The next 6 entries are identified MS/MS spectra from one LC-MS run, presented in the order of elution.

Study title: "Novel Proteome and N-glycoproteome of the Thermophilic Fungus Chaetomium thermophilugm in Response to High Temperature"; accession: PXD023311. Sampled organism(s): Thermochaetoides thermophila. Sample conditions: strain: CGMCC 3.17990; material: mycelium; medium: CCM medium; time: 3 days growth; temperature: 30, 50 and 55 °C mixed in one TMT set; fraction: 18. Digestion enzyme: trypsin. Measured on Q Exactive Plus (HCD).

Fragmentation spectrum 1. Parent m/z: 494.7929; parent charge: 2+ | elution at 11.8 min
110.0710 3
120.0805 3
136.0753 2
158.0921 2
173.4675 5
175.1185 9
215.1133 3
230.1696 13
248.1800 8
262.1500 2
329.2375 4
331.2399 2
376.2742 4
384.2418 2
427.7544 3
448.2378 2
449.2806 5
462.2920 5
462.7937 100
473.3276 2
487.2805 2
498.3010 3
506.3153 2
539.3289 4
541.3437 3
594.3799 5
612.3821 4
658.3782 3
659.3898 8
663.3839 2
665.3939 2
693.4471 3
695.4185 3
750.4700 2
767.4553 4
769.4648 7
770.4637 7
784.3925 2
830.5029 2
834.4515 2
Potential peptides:
1) (tmt)-M(ox)APLVGR (confidence 90%)
Chemical formula: C40[13C]4H78N11[15N]O11S; Theoretical neutral mass: 987.5738 Da; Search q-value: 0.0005; Order not shown by the fragments: P3-L4, V5-G6
Assignments:
  158.09 y1-NH3
  175.12 y1
  215.11 y2-NH3
  230.17 cleaved tag
  384.24 b2-CH4SO
  448.24 b2
  462.79 precursor-CH4SO^2
  541.34 y5
  594.38 b4-CH4SO
  612.38 y6
  658.38 b4
  693.45 b5-CH4SO
  750.47 b6-CH4SO

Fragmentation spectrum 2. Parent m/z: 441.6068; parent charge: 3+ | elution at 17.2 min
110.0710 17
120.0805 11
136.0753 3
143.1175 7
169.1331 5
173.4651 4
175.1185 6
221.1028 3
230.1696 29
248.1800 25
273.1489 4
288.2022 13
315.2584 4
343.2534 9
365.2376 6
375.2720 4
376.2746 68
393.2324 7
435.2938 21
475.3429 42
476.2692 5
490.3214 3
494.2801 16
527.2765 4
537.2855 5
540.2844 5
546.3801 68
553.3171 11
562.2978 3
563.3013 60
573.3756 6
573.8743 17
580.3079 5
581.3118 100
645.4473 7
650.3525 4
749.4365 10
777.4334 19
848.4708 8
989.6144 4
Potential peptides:
1) (tmt)-YTSPVAVK(tmt) (confidence 99%)
Chemical formula: C56[13C]8H105N11[15N]2O16; Theoretical neutral mass: 1321.8011 Da; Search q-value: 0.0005; Order not shown by the fragments: none
Assignments:
  136.08 Y immonium
  230.17 cleaved tag
  365.24 a1
  376.27 y1
  393.23 b1
  475.34 y2
  476.27 b2-H2O
  494.28 b2
  546.38 y3
  553.32 a3
  563.30 b3-H2O
  581.31 b3
  645.45 y4
  749.44 a5
  777.43 b5
  848.47 b6

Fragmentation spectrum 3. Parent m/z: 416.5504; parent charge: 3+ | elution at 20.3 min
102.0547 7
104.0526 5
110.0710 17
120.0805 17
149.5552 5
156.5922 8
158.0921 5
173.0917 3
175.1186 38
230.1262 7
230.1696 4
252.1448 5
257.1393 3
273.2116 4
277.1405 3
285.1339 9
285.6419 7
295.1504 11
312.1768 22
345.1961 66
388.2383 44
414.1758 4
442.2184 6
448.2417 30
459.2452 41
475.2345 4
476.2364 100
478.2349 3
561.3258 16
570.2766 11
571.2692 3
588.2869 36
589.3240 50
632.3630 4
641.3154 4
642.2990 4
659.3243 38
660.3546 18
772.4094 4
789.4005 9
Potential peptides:
1) (tmt)-DMLAEFHR (confidence 99%)
Chemical formula: C52[13C]4H87N14[15N]O15S; Theoretical neutral mass: 1246.6331 Da; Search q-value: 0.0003; Order not shown by the fragments: none
Assignments:
  102.05 E immonium
  104.05 M immonium
  110.07 H immonium
  120.08 F immonium
  156.59 y2^2
  158.09 y1-NH3
  175.12 y1
  230.13 y3^2
  230.17 cleaved tag
  257.14 internal FH-CO
  285.13 internal FH
  285.64 y4-H2O^2
  295.15 y2-NH3
  312.18 y2
  345.20 b1
  414.18 internal EFH
  442.22 y3-NH3
  448.24 a2
  459.25 y3
  476.24 b2
  561.33 a3
  570.28 y4-H2O
  588.29 y4
  589.32 b3
  632.36 a4
  641.32 y5-H2O
  642.30 y5-NH3
  659.32 y5
  660.35 b4
  772.41 y6
  789.40 b5

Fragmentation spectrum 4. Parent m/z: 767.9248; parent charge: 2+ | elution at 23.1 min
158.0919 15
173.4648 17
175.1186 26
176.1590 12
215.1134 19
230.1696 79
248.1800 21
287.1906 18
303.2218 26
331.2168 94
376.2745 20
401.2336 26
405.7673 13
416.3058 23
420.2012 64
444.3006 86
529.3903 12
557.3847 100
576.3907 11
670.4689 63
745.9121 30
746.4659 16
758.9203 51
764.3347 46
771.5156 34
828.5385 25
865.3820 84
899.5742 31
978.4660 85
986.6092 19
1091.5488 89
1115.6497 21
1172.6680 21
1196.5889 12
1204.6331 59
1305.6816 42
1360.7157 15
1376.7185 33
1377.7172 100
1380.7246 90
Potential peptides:
1) (tmt)-TILLTGASEGMGR (confidence 99%)
Chemical formula: C62[13C]4H116N17[15N]O21S; Theoretical neutral mass: 1533.8388 Da; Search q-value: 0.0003; Order not shown by the fragments: M11-G12
Assignments:
  158.09 y1-NH3
  175.12 y1
  215.11 y2-NH3
  230.17 cleaved tag
  303.22 a1
  331.22 b1
  416.31 a2
  420.20 y4
  444.30 b2
  529.39 a3
  557.38 b3
  670.47 b4
  758.92 precursor-H2O^2
  764.33 y8
  771.52 b5
  828.54 b6
  865.38 y9
  899.57 b7
  978.47 y10
  986.61 b8
  1091.55 y11
  1115.65 b9
  1172.67 b10
  1204.63 y12

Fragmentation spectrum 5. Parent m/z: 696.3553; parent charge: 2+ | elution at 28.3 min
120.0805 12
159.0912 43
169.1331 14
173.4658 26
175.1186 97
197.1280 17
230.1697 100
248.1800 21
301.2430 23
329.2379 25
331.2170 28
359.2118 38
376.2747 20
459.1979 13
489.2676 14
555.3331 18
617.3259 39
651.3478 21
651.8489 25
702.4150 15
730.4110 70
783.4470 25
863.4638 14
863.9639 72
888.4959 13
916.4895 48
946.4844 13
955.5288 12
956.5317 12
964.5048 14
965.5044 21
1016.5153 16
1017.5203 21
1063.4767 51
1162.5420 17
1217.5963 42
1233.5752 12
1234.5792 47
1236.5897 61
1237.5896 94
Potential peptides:
1) (tmt)-VC(cam)QLWWDR (confidence 99%)
Chemical formula: C61[13C]4H95N16[15N]O15S; Theoretical neutral mass: 1390.7019 Da; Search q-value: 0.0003; Order not shown by the fragments: W6-D7
Assignments:
  159.09 W immonium
  175.12 y1
  230.17 cleaved tag
  301.24 a1
  329.24 b1
  459.20 y3-NH3
  489.27 b2
  617.33 b3
  702.42 a4
  730.41 b4
  888.50 a5
  916.49 b5
  1063.48 y7
  1217.60 b7

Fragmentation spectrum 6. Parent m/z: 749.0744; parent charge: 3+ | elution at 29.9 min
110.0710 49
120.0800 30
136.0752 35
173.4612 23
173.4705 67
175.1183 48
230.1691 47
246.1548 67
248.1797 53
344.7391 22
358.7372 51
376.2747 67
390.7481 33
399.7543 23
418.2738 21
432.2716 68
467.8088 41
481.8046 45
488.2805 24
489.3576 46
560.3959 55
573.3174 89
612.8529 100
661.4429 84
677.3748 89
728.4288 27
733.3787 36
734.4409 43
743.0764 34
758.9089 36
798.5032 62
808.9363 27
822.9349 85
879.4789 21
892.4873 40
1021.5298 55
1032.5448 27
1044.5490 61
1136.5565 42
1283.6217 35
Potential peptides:
1) (tmt)-K(tmt)EFVFDEYQILEAR (confidence 90%)
Chemical formula: C99[13C]8H163N21[15N]2O29; Theoretical neutral mass: 2244.2196 Da; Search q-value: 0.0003; Order not shown by the fragments: K1-E2, L11-E12
Assignments:
  120.08 F immonium
  136.08 Y immonium
  175.12 y1
  230.17 cleaved tag
  246.15 y2
  358.74 b2^2
  432.27 b3^2
  481.80 b4^2
  488.28 y4
  612.85 b6^2
  677.37 b7^2
  743.08 precursor-H2O^3
  758.91 b8^2
  822.93 b9^2
  879.48 b10^2
  892.49 y7
  1021.53 y8
  1136.56 y9
  1283.62 y10